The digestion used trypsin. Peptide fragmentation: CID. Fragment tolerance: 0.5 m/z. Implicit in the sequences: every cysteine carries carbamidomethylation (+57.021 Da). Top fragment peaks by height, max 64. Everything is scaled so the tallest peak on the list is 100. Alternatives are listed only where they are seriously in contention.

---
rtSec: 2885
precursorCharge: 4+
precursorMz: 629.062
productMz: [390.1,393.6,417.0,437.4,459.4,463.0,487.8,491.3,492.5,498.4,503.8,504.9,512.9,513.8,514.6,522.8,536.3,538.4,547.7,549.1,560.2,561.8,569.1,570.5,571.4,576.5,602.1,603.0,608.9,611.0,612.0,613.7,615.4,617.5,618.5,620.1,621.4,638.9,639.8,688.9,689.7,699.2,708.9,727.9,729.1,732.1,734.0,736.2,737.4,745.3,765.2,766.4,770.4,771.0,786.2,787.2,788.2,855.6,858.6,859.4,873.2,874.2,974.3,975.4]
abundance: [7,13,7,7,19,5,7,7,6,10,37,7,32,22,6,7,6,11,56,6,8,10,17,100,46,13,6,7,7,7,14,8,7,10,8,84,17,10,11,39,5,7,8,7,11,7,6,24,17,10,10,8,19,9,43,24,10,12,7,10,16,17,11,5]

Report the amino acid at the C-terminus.
K, lysine.

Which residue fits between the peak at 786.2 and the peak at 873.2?
The two peaks differ by 87.0; this matches serine (S), residue mass 87.0.

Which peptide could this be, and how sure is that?
HGHVDYDTVPGVVYTSPEVASVGK (0.99)

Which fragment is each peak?
y(4) (390.1), y(6) (560.2), y(8) (786.2), y(9) (873.2), y(10) (974.3), y(15)²⁺ (745.3), b(8)²⁺ (463.0), b(9)²⁺ (512.9), b(13)²⁺ (688.9), b(14)²⁺ (770.4), b(15)³⁺ (547.7), y(8) 13C (787.2), y(10) 13C (975.4)

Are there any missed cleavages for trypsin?
No, none.

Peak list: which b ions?
b8, b9, b13, b14 and b15.